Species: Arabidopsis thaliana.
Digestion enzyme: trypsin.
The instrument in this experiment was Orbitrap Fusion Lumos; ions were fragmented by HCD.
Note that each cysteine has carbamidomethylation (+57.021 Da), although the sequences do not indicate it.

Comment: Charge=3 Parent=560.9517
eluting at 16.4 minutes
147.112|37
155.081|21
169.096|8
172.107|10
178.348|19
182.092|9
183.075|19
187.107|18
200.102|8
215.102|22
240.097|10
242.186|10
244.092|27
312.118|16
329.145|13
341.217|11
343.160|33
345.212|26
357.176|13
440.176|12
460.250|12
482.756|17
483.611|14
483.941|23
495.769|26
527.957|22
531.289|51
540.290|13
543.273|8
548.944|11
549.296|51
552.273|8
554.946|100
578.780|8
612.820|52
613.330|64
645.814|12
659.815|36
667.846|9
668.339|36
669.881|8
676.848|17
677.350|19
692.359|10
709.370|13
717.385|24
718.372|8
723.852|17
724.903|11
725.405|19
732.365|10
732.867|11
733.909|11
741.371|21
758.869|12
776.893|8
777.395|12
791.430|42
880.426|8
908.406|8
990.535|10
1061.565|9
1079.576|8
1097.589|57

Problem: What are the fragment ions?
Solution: 147.112 y(1), 172.107 a(2), 182.092 b(2)-H2O, 183.075 b(2)-NH3, 200.102 b(2), 312.118 b(3)-NH3, 329.145 b(3), 345.212 y(3), 440.176 b(4)-NH3, 460.250 y(8)^2, 495.769 y(9)^2, 531.289 y(10)^2, 554.946 p-H2O^3, 612.820 y(11)^2, 659.815 b(12)-H2O^2, 667.846 y(12)-H2O^2, 668.339 y(12)-NH3^2, 676.848 y(12)^2, 677.350 y(12)^2 M+1, 692.359 y(6), 732.365 y(13)-H2O^2, 732.867 y(13)-H2O^2 M+1, 741.371 y(13)^2, 776.893 y(14)^2, 777.395 y(14)^2 M+1, 990.535 y(9), 1061.565 y(10)

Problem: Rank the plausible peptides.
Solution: QAEQYAAARPSYPTK (confidence 99%)

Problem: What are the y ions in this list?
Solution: y1, y3, y6, y8, y9, y10, y11, y12, y13 and y14.

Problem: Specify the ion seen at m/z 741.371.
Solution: The peak at m/z 741.371 is assigned to y(13)^2, which represents the last 13 residues (EQYAAARPSYPTK), charge 2+.

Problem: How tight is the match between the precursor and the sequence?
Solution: From the calculated m/z, 560.9495, an error of +3.9 ppm follows.